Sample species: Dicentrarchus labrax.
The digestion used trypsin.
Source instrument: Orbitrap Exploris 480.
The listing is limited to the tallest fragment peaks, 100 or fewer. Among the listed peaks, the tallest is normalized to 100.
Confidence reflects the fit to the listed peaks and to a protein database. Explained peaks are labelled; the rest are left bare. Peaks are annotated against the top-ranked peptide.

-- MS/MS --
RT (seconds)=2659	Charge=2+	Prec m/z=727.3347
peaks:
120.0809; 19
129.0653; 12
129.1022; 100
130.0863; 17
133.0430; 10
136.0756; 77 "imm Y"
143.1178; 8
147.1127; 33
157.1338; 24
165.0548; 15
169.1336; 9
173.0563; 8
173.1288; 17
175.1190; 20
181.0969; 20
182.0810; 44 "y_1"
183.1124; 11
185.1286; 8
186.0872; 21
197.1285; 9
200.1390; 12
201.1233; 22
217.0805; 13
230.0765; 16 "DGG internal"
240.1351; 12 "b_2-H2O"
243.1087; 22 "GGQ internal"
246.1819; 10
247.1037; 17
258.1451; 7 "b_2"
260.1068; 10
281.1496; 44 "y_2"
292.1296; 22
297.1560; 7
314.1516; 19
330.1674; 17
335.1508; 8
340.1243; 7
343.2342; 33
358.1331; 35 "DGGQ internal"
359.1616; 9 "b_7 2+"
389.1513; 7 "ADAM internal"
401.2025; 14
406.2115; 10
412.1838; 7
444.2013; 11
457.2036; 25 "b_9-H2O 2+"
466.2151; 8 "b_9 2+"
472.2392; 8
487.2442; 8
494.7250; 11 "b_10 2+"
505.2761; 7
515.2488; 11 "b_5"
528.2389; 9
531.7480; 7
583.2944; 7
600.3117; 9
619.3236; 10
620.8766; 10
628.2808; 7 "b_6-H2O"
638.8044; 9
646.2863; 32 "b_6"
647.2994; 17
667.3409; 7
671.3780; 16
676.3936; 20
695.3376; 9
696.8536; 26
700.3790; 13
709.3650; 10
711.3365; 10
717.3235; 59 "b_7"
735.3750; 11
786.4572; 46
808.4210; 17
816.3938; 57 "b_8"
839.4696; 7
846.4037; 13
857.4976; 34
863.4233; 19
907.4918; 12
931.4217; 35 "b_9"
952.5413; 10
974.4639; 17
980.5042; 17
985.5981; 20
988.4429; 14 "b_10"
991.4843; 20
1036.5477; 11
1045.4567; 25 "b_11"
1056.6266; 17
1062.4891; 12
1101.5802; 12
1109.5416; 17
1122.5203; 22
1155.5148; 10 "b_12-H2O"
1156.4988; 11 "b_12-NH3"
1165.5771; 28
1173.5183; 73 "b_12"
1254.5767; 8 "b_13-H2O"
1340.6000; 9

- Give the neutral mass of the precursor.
  Subtract 1.00728 from the m/z and multiply the result by 2: 1452.655 Da.

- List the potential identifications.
  KEADAMAVDGGQVY (confidence 0.99)

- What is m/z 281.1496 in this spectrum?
  That's y_2 at m/z 281.1496, in other words the last 2 residues (VY), charge 1+.

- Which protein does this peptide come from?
  Serotransferrin (A0A8C4EL87), residues 418 to 431 (other genes whose proteins hold it: 6).

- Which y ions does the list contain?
  y1 and y2.